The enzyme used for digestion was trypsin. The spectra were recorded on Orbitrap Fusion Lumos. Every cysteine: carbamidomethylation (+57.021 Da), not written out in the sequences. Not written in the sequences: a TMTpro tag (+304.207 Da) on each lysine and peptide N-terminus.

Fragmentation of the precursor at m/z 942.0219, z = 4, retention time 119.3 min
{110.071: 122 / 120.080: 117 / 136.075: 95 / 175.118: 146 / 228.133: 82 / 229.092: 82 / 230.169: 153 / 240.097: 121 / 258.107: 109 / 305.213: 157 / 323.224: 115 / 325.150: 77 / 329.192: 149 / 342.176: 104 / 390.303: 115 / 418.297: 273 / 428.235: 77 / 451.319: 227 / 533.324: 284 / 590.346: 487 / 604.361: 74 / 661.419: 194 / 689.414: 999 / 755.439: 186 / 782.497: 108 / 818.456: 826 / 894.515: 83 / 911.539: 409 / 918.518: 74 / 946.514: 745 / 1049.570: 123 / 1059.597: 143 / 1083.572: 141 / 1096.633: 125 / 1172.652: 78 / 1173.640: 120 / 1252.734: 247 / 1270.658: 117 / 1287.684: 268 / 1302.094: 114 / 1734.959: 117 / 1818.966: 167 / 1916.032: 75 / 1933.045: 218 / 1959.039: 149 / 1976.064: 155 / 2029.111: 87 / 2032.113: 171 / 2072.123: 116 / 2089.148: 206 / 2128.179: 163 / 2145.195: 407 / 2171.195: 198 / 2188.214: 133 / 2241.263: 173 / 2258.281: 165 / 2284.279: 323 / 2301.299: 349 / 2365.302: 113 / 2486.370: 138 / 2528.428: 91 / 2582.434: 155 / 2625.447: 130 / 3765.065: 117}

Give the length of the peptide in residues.
It contains 31 residues.

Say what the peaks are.
175.12 y1, 329.19 y3, 782.50 y7, 911.54 y8, 1252.73 y11, 1734.96 y15, 2365.30 y21, 418.30 b1, 533.32 b2, 590.35 b3, 689.41 b4, 818.46 b5, 946.51 b6, 1059.60 b7, 1173.64 b8, 1287.68 b9, 894.52 y8-NH3, 1818.97 y16-NH3, 1976.06 y18-CH4SO, 2089.15 y19-CH4SO, 2188.21 y20-CH4SO, 2301.30 y21-CH4SO, 2528.43 y23-CH4SO, 1270.66 b9-NH3, 390.30 a1, 661.42 a4, 918.52 a6, 3765.07 precursor, 228.13 LN internal, 229.09 NN internal, 240.10 EQ-H2O internal, 258.11 EQ internal, 342.18 LNN internal, 305.21 cleaved tag

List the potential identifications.
IDGVEQLNNILVIGM(ox)TNRPDLIDEALLRPGR
Reliability: 0.99
Not ruled out: none

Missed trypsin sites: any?
It has none.

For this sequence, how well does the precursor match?
The m/z calculates to 942.0218, so the error is +0.1 ppm.

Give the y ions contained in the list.
y1, y3, y7, y8, y11, y15 and y21.

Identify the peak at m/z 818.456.
The peak at m/z 818.456 is the ion b5, which here means the first 5 residues (IDGVE), charge 1+.